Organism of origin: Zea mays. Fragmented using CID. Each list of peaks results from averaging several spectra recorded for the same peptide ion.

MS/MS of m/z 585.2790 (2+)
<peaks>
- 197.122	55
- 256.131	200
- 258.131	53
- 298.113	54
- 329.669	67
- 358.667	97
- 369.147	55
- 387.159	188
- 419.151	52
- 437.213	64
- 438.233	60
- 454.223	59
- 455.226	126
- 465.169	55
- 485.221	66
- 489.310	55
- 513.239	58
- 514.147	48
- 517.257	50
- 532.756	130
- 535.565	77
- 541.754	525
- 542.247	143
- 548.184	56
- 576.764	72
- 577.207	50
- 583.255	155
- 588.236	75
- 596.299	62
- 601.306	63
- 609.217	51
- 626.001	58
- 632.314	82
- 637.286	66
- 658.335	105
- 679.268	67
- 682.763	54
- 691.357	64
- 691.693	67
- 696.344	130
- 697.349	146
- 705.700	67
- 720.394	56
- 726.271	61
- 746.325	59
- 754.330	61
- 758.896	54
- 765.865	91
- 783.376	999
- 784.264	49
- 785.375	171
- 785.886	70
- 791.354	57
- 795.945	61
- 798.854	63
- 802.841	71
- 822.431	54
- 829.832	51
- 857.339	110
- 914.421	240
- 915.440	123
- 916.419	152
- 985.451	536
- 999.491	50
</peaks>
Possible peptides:
#1 SPAMSLEGSYK [almost certain, 99%]
Modified residues: none
Intensity explained: 47%
Residues whose order the peaks leave open: G8-K11
What each peak is:
<peaks>
- 197.122	55 <n/a>
- 256.131	200 <n/a>
- 258.131	53 <n/a>
- 298.113	54 <n/a>
- 329.669	67 <n/a>
- 358.667	97 <n/a>
- 369.147	55 <b4-18>
- 387.159	188 <b4>
- 419.151	52 <n/a>
- 437.213	64 <n/a>
- 438.233	60 <n/a>
- 454.223	59 <y4>
- 455.226	126 <n/a>
- 465.169	55 <n/a>
- 485.221	66 <n/a>
- 489.310	55 <n/a>
- 513.239	58 <n/a>
- 514.147	48 <n/a>
- 517.257	50 <n/a>
- 532.756	130 <y10-18^2>
- 535.565	77 <n/a>
- 541.754	525 <y10^2>
- 542.247	143 <y10^2+i>
- 548.184	56 <n/a>
- 576.764	72 <parent-17^2>
- 577.207	50 <n/a>
- 583.255	155 <y5>
- 588.236	75 <n/a>
- 596.299	62 <n/a>
- 601.306	63 <n/a>
- 609.217	51 <n/a>
- 626.001	58 <n/a>
- 632.314	82 <n/a>
- 637.286	66 <n/a>
- 658.335	105 <n/a>
- 679.268	67 <n/a>
- 682.763	54 <n/a>
- 691.357	64 <n/a>
- 691.693	67 <n/a>
- 696.344	130 <y6>
- 697.349	146 <n/a>
- 705.700	67 <n/a>
- 720.394	56 <n/a>
- 726.271	61 <n/a>
- 746.325	59 <n/a>
- 754.330	61 <n/a>
- 758.896	54 <n/a>
- 765.865	91 <n/a>
- 783.376	999 <y7>
- 784.264	49 <n/a>
- 785.375	171 <n/a>
- 785.886	70 <n/a>
- 791.354	57 <n/a>
- 795.945	61 <n/a>
- 798.854	63 <n/a>
- 802.841	71 <n/a>
- 822.431	54 <n/a>
- 829.832	51 <n/a>
- 857.339	110 <n/a>
- 914.421	240 <y8>
- 915.440	123 <y8+i>
- 916.419	152 <n/a>
- 985.451	536 <y9>
- 999.491	50 <n/a>
</peaks>